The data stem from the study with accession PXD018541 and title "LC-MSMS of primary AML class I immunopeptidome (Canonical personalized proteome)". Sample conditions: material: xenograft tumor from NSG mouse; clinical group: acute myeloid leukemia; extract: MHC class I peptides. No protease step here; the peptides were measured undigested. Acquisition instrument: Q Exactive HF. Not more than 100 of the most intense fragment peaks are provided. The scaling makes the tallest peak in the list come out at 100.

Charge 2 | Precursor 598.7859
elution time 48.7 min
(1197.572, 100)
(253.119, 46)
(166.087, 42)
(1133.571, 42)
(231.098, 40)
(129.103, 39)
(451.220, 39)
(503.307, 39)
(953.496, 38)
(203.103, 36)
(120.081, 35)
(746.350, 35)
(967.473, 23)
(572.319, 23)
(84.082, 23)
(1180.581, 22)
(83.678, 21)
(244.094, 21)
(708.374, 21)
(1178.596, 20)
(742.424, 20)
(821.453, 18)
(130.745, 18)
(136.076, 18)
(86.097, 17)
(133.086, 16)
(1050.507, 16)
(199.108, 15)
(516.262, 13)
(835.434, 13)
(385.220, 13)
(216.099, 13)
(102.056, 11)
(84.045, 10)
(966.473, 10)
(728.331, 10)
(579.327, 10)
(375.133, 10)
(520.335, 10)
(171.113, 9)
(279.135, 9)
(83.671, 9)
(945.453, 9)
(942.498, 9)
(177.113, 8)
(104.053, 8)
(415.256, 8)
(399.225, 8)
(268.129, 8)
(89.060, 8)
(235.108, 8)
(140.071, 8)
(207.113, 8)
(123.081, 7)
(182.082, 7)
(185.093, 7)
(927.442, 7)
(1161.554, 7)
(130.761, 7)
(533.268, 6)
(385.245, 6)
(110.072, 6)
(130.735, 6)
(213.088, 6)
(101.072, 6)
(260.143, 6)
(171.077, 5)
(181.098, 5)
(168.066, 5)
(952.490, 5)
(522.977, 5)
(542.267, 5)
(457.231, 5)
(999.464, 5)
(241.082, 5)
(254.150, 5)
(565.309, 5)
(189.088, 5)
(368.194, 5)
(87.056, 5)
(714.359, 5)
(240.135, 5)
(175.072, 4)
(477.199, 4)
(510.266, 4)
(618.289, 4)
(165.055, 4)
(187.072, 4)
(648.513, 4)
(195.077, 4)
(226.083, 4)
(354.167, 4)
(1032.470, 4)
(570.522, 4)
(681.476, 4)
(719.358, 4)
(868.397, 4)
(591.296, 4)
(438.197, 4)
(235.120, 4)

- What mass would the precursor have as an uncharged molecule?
  Neutral mass = 2 × (m/z − 1.00728) = 1195.557 Da.

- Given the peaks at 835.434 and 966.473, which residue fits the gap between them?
  Gap 131.039: methionine (M), residue mass 131.040.

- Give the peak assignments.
  166.087 y1 +F, 253.119 y2 +S, 354.167 y3 +T, 451.220 y4 +P, 835.434 y8, 966.473 y9 +M, 231.098 b2 +TE, 618.289 b5 +MKQ, 746.350 b7 +GA, 235.108 y2-H2O, 213.088 b2-H2O, 203.103 a2, 385.220 int(KQGA), 84.045 imm(E-H2O), 84.082 imm(K-NH3), 101.072 imm(Q), 102.056 imm(E), 104.053 imm(M), 120.081 imm(F)

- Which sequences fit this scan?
  #1 TEMKQGAPTSF (confidence 0.99)
Probable second peptide in the scan: NEMIEKREF, 2+, precursor 598.29. Ions: 244.094 b2, 375.133 b3, 579.327 y4, 708.374 y5, 821.453 y6, 952.490 y7